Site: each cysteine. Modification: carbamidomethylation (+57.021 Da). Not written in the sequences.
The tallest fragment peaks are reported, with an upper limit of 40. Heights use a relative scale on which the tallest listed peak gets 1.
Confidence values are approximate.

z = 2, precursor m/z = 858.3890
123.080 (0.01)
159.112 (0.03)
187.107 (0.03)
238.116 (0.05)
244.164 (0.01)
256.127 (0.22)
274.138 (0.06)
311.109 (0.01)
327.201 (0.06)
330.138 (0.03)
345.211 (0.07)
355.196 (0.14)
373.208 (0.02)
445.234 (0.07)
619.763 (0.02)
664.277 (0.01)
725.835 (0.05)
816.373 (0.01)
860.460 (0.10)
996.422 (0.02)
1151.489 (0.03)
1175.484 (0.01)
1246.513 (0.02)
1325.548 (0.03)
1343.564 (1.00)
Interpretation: VSSVPADDETANSIHSS - 0.90
Modifications: none
Molecular formula: C69H110N20O31
Matched intensity: 79%
Bond coverage: 7 of 16
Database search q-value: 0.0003
Taxon: Mus musculus
Order not fixed by the main ion series: V1-S2, D7-E9, T10-I14, H15-S17
Assignments:
y3	330.138
y8	816.373
y11	1175.484
y12	1246.513
y13	1343.564
b2	187.107
b3	274.138
b4	373.208
y13-H2O	1325.548
b3-H2O	256.127
b4-H2O	355.196
a2	159.112
a4	345.211

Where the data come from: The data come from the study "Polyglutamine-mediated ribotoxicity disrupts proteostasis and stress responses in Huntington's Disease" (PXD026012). Species in the dataset: Homo sapiens and Mus musculus. Sample conditions: method: HCD, Orbitrap MS/MS peak list (MaxQuant). Protease used: trypsin. The software merged each recognised isotope cluster into one peak at charge 1.